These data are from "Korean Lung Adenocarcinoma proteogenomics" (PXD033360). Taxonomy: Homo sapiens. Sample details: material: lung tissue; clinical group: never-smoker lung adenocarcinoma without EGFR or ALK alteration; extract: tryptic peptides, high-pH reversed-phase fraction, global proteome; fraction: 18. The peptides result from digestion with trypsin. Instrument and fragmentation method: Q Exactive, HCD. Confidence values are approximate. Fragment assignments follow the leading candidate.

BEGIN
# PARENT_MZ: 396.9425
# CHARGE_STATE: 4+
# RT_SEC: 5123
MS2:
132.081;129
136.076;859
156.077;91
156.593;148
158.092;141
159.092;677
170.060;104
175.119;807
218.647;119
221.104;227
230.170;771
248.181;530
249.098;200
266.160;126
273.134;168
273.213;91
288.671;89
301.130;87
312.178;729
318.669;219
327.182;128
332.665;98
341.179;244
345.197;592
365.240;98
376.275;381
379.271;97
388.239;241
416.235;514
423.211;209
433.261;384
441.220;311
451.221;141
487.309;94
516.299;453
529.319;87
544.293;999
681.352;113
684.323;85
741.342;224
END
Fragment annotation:
136.08	immonium Y
156.59	y2²⁺
158.09	y1-NH3
159.09	immonium W
175.12	y1
230.17	intact tag
273.13	internal HY-CO
301.13	internal HY
312.18	y2
332.67	b4-NH3²⁺
341.18	b4²⁺
345.20	b1
388.24	a2
416.24	b2
423.21	y3-H2O
441.22	y3
451.22	b6²⁺
516.30	a3
544.29	b3
681.35	b4
684.32	y5
741.34	y6
Possible identities:
  (tmt)-DAQHYGGWEHR, 99%
Modified residues: a TMT 6/10/11-plex tag on the N-terminus; Elemental formula: C67[13C]4H98N21[15N]O20; Error: -1.5 ppm; Share of listed intensity explained: 73%; Bond coverage: 9 of 10; Source protein: Neutral alpha-glucosidase AB (GANAB, Q14697); Protein positions: 559-569